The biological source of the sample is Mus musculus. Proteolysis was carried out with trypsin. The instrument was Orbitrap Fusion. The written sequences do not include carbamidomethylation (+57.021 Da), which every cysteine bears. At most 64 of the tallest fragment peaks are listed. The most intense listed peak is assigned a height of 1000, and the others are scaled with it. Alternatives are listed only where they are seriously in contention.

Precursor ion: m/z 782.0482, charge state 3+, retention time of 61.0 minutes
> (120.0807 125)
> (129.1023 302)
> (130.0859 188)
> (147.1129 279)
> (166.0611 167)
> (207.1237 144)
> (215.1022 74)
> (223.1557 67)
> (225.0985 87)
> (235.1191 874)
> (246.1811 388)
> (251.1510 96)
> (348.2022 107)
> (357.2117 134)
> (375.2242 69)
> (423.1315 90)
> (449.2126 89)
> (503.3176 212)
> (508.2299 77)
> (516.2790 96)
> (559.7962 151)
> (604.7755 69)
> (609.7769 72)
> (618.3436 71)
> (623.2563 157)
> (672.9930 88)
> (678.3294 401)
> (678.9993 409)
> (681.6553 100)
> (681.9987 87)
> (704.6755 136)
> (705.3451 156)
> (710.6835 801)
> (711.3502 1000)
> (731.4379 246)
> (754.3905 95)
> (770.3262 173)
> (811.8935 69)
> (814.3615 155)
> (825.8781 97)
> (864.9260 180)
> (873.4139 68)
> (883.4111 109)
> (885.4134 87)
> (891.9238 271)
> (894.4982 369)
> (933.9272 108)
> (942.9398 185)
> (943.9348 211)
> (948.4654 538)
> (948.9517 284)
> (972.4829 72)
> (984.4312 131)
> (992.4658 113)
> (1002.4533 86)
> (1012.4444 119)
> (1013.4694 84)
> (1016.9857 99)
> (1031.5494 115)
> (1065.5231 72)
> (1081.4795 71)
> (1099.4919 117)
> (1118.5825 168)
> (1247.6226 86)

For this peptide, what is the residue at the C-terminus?
Residue: lysine (K).

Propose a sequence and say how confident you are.
VDPHLCDFLESHYLDKEVK [very high]

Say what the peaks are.
120.0807 = imm F; 129.1023 = y1-H2O; 130.0859 = y1-NH3; 147.1129 = y1; 215.1022 = b2; 246.1811 = y2; 348.2022 = int(PHL); 357.2117 = y3-H2O; 375.2242 = y3; 423.1315 = int(CDF); 449.2126 = b4; 503.3176 = y4; 508.2299 = int(PHLC); 516.2790 = y8^2+; 559.7962 = y9^2+; 604.7755 = b10-H2O^2+; 618.3436 = y5; 623.2563 = int(PHLCD); 678.3294 = y16^3+; 710.6835 = y17^3+; 731.4379 = y6; 754.3905 = y12^2+; 770.3262 = int(PHLCDF); 811.8935 = y13^2+; 883.4111 = y14-NH3^2+; 891.9238 = y14^2+; 894.4982 = y7; 948.4654 = y15^2+; 984.4312 = b8; 1016.9857 = y16^2+; 1031.5494 = y8; 1065.5231 = y17^2+; 1118.5825 = y9; 1247.6226 = y10